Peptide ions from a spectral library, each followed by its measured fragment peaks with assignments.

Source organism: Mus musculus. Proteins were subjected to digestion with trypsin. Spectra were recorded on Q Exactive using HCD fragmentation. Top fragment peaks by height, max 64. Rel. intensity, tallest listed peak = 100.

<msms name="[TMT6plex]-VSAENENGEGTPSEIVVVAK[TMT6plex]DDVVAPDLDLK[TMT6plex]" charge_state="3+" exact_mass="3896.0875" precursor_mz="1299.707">
<masses>110.072 175.119 175.157 176.160 186.153 188.160 230.170 296.124 301.243 303.178 314.135 329.239 331.219 359.212 376.276 399.225 402.292 416.271 427.217 459.314 487.307 488.255 489.360 508.282 526.289 602.444 604.384 616.351 643.287 643.357 659.355 717.471 730.393 757.512 797.388 816.391 857.494 859.433 883.457 894.022 929.545 973.474 1000.585 1029.476 1055.005 1069.261 1100.653 1127.915 1131.046 1159.544 1163.558 1198.727 1216.560 1273.596 1294.363 1313.750 1317.602 1341.687 1351.194 1702.995 2273.159 3491.951 3787.332 3874.373</masses>
<heights>11 4 4 5 5 10 100 4 11 5 11 16 4 3 43 4 3 16 3 4 10 3 81 4 3 5 3 13 3 3 4 21 5 3 4 9 3 5 5 5 35 5 15 3 3 3 4 3 4 5 8 3 3 4 5 4 16 11 5 3 3 4 4 4</heights>
<ion>"" "" "" "" "" "" "tag ion" "int PSE-H2O" "a1" "" "int PSE" "b1" "" "" "y1" "" "" "b2" "int PSEI" "a3" "b3" "" "y2" "" "int PSEIV" "" "y3" "b4" "" "" "int AK[TMT6plex]DD" "y4" "b5" "" "" "" "" "b6" "" "" "y6" "b7" "y7" "" "" "" "" "" "" "b9" "" "y9" "b10" "" "" "y10" "b11" "b22-NH3++" "" "" "" "" "" ""</ion>
</msms>
How sure: 0.99